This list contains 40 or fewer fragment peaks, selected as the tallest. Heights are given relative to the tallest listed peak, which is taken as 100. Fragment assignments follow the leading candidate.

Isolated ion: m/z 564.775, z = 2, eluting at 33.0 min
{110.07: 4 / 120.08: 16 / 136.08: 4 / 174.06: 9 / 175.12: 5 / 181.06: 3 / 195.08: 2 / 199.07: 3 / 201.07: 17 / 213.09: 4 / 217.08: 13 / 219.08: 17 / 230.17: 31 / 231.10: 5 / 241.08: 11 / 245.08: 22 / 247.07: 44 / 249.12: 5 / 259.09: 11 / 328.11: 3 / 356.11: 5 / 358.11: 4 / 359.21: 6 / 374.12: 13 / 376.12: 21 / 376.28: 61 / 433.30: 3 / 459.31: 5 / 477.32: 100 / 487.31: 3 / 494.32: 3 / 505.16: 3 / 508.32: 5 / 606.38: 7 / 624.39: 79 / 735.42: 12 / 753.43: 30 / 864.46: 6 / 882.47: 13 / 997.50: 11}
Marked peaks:
  477.32 y2
  624.39 y3
  376.28 y1
  247.07 b2
  230.17 tag ion
  753.43 y4
  245.08 internal DE
  376.12 b3
  219.08 a2
  120.08 Imm-F
  217.08 internal DE-CO
  882.47 y5
  374.12 internal DEE
  735.42 y4-H2O
  259.09 internal EE
  241.08 internal EE-H2O
  997.50 y6
  606.38 y3-H2O
  864.46 y5-H2O
  459.31 y2-H2O
  231.10 internal EE-CO
  356.11 internal DEE-H2O
  249.12 internal FT
  358.11 b3-H2O
  505.16 b4
Proposed sequence: MDEEFTK[TMT6plex]
Probability: 99%
Modifications: a TMT 6/10/11-plex tag on K7; Matched intensity: 88%; Bond coverage: 6 of 6

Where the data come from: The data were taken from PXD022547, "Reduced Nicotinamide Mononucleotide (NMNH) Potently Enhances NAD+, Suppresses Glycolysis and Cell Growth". The sample material stems from Homo sapiens. Experimental condition: material: cultured cells. Enzyme used for proteolysis: trypsin. MS2 spectra: HCD, acquired on Orbitrap Fusion Lumos.